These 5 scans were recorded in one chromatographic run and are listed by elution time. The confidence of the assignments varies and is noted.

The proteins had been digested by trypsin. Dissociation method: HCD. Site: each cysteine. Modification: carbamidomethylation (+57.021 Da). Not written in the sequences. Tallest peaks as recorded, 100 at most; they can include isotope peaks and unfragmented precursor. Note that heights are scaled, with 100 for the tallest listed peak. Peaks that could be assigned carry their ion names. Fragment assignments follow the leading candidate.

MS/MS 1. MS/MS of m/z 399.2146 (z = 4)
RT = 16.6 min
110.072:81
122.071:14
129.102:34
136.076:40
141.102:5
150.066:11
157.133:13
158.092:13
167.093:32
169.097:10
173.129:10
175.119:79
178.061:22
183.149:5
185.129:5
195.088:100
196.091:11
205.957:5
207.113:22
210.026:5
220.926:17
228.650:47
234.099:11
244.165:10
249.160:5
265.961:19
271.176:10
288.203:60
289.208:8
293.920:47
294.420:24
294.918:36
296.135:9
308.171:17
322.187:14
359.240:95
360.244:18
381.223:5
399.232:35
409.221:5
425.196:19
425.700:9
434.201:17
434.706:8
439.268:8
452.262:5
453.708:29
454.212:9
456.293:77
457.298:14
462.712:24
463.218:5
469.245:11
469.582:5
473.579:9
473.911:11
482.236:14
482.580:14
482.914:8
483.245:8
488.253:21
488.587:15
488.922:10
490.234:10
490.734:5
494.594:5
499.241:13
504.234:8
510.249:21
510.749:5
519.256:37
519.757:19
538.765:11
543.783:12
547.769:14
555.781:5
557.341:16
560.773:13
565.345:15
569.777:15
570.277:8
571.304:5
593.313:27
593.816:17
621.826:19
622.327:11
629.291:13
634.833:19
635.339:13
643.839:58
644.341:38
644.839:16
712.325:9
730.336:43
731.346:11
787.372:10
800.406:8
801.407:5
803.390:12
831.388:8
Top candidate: none found
Measured neutral mass: 1592.829 Da

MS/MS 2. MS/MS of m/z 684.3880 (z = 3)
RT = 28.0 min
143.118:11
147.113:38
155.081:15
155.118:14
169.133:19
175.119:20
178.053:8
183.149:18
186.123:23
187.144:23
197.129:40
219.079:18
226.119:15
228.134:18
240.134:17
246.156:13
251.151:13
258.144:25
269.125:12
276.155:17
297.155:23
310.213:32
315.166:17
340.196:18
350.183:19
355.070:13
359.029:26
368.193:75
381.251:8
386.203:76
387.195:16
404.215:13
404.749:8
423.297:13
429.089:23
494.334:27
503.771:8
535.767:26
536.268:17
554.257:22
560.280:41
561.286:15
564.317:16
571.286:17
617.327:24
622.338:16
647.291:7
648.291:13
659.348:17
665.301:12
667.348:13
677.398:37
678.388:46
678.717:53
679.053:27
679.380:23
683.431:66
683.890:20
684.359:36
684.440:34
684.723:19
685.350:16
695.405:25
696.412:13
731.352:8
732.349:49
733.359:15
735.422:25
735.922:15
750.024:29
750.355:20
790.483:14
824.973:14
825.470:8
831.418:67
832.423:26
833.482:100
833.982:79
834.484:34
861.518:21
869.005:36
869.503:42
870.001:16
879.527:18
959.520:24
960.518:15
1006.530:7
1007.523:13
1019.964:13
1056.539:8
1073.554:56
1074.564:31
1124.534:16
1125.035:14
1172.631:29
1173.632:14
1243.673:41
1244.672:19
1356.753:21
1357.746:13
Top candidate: no confident match
Measured neutral mass: 2050.142 Da

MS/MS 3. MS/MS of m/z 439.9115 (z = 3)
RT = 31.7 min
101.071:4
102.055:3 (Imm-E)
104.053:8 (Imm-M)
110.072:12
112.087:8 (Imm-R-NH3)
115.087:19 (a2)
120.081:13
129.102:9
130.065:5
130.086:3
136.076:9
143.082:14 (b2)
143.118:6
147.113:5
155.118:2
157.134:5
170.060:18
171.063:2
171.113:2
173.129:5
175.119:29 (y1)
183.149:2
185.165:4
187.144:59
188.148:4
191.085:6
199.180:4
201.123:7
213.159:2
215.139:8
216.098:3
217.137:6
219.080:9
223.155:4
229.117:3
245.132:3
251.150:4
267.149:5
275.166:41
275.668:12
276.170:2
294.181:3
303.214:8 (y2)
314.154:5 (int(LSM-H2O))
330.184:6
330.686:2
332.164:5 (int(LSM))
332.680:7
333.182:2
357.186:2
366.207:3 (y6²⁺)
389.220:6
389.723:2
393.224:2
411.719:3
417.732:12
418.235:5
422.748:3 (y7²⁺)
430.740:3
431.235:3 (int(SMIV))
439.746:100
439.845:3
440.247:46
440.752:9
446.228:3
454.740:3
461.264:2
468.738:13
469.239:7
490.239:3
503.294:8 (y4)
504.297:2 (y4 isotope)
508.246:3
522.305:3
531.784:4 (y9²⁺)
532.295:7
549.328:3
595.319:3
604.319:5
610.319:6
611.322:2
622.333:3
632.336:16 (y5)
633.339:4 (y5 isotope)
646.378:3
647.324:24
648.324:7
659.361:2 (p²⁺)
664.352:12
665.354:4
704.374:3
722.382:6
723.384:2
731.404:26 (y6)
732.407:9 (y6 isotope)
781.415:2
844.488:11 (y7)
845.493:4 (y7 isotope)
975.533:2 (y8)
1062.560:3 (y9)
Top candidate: AALSMIVQ[+0.9840]AEKR [0.99]
Formula: C56H100N16O18S
Share of listed intensity explained: 24%
Measured neutral mass: 1316.713 Da

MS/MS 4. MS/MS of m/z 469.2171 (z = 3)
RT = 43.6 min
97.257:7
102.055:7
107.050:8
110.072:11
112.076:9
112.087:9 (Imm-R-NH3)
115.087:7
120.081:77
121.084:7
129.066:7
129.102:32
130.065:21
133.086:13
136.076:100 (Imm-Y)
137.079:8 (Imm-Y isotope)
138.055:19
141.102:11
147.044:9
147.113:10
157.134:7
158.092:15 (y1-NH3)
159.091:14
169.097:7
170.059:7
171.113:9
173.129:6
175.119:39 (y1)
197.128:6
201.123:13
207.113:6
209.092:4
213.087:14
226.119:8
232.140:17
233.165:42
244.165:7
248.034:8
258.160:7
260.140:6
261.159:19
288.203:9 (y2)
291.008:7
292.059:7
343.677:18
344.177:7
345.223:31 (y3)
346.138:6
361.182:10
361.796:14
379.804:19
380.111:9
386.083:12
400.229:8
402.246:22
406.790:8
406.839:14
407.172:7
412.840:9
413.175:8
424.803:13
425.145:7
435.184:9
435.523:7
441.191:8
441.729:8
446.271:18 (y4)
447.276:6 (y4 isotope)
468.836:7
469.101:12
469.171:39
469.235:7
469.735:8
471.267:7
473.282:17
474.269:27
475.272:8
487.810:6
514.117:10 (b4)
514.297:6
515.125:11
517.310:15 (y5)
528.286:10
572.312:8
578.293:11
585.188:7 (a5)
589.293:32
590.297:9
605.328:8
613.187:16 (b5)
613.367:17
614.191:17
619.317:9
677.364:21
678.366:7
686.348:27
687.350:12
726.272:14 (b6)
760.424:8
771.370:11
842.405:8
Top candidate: AM[+15.9949]LEVLYATGLR + an iron(III) ion in place of three protons (+52.911 Da) (site open) [0.90]
Measured neutral mass: 1404.629 Da

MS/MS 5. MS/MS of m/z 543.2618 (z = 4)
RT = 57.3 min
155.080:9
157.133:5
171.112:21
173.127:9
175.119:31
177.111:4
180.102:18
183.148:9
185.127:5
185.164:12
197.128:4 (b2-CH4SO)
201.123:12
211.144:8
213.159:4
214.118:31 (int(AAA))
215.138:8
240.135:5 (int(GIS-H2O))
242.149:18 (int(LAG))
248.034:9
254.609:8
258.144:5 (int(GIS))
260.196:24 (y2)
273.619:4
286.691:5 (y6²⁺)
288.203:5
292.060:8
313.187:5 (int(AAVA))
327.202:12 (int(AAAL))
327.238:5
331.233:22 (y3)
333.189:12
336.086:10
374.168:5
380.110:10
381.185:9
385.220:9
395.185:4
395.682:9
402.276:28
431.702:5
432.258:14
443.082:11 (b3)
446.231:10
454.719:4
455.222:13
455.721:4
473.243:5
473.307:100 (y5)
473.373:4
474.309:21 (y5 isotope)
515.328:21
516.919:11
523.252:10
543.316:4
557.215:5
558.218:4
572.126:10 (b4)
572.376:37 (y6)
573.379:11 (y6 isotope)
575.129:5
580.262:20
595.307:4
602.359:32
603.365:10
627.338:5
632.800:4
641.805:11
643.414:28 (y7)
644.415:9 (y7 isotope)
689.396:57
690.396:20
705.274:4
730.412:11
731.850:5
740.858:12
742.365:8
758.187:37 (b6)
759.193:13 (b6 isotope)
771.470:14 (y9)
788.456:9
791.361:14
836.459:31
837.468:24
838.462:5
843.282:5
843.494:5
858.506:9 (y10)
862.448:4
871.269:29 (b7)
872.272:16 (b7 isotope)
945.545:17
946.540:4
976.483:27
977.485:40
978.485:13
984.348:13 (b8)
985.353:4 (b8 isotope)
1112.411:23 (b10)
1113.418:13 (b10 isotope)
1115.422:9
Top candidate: LM[+15.9949]EEEGILAGISSGAAVAAALK with an iron(III) ion in place of three protons (+52.911 Da); the site is not settled [0.90]
Measured neutral mass: 2169.018 Da